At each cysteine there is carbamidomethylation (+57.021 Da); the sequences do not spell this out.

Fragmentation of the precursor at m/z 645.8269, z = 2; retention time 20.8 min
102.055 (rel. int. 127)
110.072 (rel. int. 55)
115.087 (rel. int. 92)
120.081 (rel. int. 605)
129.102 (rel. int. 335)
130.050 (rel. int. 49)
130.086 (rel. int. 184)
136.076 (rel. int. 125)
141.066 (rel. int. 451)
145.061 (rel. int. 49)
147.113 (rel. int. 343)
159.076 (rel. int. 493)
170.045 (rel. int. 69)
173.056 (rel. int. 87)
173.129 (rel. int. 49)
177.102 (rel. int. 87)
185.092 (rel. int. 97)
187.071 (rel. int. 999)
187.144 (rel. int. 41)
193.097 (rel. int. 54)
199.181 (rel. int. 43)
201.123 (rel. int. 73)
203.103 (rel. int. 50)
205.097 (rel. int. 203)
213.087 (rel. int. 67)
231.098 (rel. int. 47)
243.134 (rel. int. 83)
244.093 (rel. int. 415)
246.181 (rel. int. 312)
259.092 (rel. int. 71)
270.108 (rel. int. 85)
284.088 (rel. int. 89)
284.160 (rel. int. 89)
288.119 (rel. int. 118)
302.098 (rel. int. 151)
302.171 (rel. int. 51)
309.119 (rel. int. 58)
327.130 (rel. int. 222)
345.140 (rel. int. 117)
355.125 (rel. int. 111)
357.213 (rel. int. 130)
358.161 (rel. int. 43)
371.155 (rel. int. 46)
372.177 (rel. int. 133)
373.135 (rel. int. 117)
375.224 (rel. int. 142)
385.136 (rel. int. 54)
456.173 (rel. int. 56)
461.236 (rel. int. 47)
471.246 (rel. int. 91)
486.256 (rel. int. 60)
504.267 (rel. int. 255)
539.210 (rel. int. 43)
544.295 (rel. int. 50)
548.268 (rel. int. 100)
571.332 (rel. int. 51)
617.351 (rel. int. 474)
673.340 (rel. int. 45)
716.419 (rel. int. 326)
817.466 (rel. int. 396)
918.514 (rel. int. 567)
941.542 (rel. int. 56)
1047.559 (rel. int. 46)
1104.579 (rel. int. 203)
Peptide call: ADGETTVIEEVK
Estimated probability: 0.99
Other contenders: none in contention
Formula: C54H91N13O23
Mass error: +3.2 ppm
Backbone bonds with an ion: 10 of 11
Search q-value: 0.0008
Source protein: 3-phosphoshikimate 1-carboxyvinyltransferase (aroA, A3DGD9)
Position in protein: 178-189
Species: Acetivibrio thermocellus
Observed mass: 1289.639 Da
Stretches of unproven order: A1-D2
Matched peaks: y1 147.113 | y2 246.181 | y3 375.224 | y4 504.267 | y5 617.351 | y6 716.419 | y7 817.466 | y8 918.514 | y9 1047.559 | y10 1104.579 | b2 187.071 | b3 244.093 | b4 373.135 | y1-H2O 129.102 | y1-NH3 130.086 | y3-H2O 357.213 | y4-H2O 486.256 | b4-H2O 355.125 | b5-H2O 456.173 | a2 159.076 | a4 345.140 | int(DG-CO) 145.061 | int(DG) 173.056 | int(TV-CO) 173.129 | int(TT-H2O) 185.092 | int(TV) 201.123 | int(TT) 203.103 | int(ET-H2O) 213.087 | int(ET) 231.098 | int(IE) 243.134 | int(EE) 259.092 | int(GET-H2O) 270.108 | int(DGE-H2O) 284.088 | int(TTV-H2O) 284.160 | int(GET) 288.119 | int(DGE) 302.098 | int(TTV) 302.171 | int(EEV) 358.161 | int(IEE) 372.177 | int(VIEE) 471.246 | imm(E) 102.055

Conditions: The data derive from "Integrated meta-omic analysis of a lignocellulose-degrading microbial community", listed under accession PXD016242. Experimental condition: organism: SEM1b microbial consortium (Ruminiclostridium thermocellum, Coprothermobacter proteolyticus, Methanothermobacter thermautotrophicus and others); material: cells from culture; medium: spruce cellulose medium; time: 38 h. Proteins were proteolysed with trypsin. Acquisition details: instrument Q Exactive, fragmentation HCD.